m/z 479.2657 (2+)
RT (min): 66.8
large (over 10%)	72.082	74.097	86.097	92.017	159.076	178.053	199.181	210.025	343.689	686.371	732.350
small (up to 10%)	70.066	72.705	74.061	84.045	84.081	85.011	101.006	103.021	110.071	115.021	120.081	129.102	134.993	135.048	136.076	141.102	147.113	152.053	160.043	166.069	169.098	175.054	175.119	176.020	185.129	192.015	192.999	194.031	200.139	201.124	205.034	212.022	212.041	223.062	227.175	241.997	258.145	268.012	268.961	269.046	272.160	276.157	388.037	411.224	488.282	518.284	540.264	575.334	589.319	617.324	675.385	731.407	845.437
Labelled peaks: 70.066: immonium P, 74.061: a(1)+, 84.045: immonium E-H2O, 84.081: immonium K-NH3, 86.097: immonium L/I, 129.102: y(1)-H2O+, 147.113: y(1)+, 159.076: b(2)+, 258.145: y(2)-H2O+, 272.160: b(3)+, 276.157: y(2)+, 343.689: y(6)++, 411.224: int PALE, 518.284: y(4)+, 540.264: int PALEE, 589.319: y(5)+, 686.371: y(6)+
Ranking:
#1 TGLPALEEK [very high]
PTMs: none
Chemical formula: C42H72N10O15
Explained intensity: 36%
Bond coverage: 6 of 8
Protein's organism: Drosophila melanogaster

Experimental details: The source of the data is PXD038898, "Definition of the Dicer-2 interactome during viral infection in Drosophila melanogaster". Sample organism: Drosophila melanogaster. The study maps in vivo protein partners of Dicer-2 in adult fruit flies by anti-GFP immunoprecipitation and mass spectrometry. Dicer-2 null flies complemented with wild-type, helicase-mutant or RNase III-mutant GFP::Dicer-2 were compared with control lines (wild-type and GFP-expressing) after mock (TRIS) or Drosophila C virus injection, in triplicate. Sample conditions: material: whole adult flies; extract: anti-GFP immunoprecipitate. Proteolytic enzyme: trypsin. Measured on Q Exactive.